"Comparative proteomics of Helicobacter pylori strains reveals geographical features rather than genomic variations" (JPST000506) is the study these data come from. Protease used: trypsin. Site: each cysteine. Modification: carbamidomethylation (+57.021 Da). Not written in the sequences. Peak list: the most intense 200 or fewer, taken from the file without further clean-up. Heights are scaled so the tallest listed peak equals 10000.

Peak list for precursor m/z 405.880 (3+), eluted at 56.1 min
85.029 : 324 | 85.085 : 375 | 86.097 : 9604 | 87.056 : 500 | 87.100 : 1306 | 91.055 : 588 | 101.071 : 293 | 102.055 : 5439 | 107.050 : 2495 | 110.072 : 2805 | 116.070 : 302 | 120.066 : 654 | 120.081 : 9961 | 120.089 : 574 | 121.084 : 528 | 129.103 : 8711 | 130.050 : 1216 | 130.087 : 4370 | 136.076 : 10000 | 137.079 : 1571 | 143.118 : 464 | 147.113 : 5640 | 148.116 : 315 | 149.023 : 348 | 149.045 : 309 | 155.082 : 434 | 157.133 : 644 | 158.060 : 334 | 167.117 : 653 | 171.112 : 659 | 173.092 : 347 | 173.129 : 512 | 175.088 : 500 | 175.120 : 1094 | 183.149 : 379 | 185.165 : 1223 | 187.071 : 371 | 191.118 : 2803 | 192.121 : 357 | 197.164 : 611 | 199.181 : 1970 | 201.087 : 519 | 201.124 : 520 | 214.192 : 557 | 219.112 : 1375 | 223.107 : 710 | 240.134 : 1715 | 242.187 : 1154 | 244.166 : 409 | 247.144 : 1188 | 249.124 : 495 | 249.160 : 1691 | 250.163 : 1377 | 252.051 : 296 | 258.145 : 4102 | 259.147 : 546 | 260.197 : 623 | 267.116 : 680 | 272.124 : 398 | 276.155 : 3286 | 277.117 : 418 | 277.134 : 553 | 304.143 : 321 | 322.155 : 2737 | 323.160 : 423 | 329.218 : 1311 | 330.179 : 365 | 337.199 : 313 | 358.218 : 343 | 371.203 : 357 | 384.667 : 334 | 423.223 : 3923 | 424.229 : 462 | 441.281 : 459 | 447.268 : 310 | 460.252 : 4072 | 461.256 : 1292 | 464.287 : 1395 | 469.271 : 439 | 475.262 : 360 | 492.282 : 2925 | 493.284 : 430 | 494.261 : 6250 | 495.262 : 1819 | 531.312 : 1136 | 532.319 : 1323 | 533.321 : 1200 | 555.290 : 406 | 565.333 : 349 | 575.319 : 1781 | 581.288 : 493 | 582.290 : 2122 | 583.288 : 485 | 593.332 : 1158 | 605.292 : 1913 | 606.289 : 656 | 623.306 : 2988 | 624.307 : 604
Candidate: KISYTEAFEK
Confidence: high, 99%
PTMs: none
Chemical formula: C56H86N12O18
Calculated monoisotopic mass: 1214.6183 Da
Backbone bonds with an ion: 8 of 9
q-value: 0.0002
Protein's organism: Helicobacter pylori
Precursor neutral mass: 1214.618 Da
Fragment annotation: 86.097 -> L/I immonium, 87.100 -> L/I immonium+i, 102.055 -> E immonium, 120.081 -> F immonium, 121.084 -> F immonium+i, 129.103 -> y1-H2O, 130.087 -> y1-NH3, 136.076 -> Y immonium, 137.079 -> Y immonium+i, 147.113 -> y1, 148.116 -> y1+i, 173.092 -> int EA-CO, 173.129 -> int IS-CO, 191.118 -> int AF-CO, 192.121 -> int AF-CO+i, 201.087 -> int EA, 201.124 -> int IS, 214.192 -> a2, 219.112 -> int AF, 242.187 -> b2, 249.124 -> int FE-CO, 258.145 -> y2-H2O, 259.147 -> y2-H2O+i, 276.155 -> y2, 277.117 -> int FE, 329.218 -> b3, 423.223 -> y3, 424.229 -> y3+i, 464.287 -> a4, 492.282 -> b4, 493.284 -> b4+i, 494.261 -> y4, 495.262 -> y4+i, 565.333 -> a5, 575.319 -> b5-H2O, 593.332 -> b5, 605.292 -> y5-H2O, 623.306 -> y5, 624.307 -> y5+i